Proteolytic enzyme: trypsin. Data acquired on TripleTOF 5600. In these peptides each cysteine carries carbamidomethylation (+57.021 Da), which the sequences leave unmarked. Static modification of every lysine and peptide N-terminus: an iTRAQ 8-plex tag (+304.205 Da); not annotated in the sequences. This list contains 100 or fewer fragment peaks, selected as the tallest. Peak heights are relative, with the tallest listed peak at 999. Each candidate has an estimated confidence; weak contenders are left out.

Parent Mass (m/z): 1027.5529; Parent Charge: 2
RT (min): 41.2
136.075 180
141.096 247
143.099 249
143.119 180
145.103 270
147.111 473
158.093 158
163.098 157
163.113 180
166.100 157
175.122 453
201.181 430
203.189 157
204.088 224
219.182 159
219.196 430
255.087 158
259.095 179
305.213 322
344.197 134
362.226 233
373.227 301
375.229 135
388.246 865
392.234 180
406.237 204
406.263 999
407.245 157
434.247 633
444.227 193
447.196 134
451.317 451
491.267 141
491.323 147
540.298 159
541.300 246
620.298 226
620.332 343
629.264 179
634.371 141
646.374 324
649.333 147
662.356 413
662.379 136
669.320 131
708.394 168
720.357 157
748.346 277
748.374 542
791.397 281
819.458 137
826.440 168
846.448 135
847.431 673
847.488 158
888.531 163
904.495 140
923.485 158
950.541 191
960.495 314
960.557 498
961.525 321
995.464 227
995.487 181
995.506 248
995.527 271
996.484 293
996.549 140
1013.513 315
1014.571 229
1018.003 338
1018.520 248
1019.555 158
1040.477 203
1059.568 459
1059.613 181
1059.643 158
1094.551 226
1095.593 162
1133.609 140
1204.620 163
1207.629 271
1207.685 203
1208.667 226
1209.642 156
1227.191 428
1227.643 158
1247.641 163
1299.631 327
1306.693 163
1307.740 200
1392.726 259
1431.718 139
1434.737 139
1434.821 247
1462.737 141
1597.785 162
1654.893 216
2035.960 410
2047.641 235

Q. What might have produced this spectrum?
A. EGEQVLVGFEGPFVSR [0.99]

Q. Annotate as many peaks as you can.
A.
| m/z | ion |
|---|---|
| 406.263 | a1 |
| 847.431 | b5 |
| 434.247 | b1 |
| 748.374 | b4 |
| 175.122 | y1 |
| 662.356 | y6 |
| 791.397 | y7 |
| 1207.629 | y11 |
| 1392.726 | b10 |
| 1018.520 | prec-H2O^2 |
| 1094.551 | y10 |
| 995.487 | y9 |
| 1059.613 | b7 |
| 1306.693 | y12 |
| 158.093 | y1-NH3 |
| 491.267 | b2 |
| 1431.718 | b11-H2O |
| 1434.737 | y13 |
| 344.197 | y3-NH3 |

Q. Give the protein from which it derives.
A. DNA replication licensing factor MCM3 (Ahy_A03g010419, A0A445DM54), residues 89 to 104 (other genes whose proteins hold it: 1).

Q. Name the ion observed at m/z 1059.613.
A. The ion at m/z 1059.613 is b7, corresponding to the first 7 residues (EGEQVLV), charge 1+.